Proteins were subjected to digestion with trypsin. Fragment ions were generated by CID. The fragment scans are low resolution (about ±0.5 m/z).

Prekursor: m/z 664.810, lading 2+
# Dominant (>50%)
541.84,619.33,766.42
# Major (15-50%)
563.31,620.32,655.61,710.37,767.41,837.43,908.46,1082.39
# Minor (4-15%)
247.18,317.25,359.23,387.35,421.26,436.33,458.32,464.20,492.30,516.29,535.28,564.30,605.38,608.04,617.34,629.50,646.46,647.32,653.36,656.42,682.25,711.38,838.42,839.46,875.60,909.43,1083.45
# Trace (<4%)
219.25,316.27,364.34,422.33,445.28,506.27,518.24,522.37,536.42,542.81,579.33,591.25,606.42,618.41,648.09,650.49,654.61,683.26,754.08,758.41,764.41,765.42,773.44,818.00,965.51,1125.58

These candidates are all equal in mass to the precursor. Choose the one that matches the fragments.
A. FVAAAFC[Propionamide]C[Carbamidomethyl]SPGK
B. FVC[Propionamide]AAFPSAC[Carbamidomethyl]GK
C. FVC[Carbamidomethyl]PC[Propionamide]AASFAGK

Select B (FVC[Propionamide]AAFPSAC[Carbamidomethyl]GK). The b and y ion matches total 6 for A, 16 for B and 6 for C.

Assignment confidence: 0.90
Annotation: 219.25 -> a2, 247.18 -> b2, 364.34 -> y3, 421.26 -> b3, 422.33 -> b3 13C, 464.20 -> a4, 492.30 -> b4, 522.37 -> y5, 535.28 -> a5, 541.84 -> y10 2+, 563.31 -> b5, 564.30 -> b5 13C, 619.33 -> y6, 620.32 -> y6 13C, 655.61 -> precursor-H2O 2+, 710.37 -> b6, 711.38 -> b6 13C, 766.42 -> y7, 767.41 -> y7 13C, 837.43 -> y8, 838.42 -> y8 13C, 908.46 -> y9, 909.43 -> y9 13C, 965.51 -> b9, 1082.39 -> y10, 1083.45 -> y10 13C, 1125.58 -> b10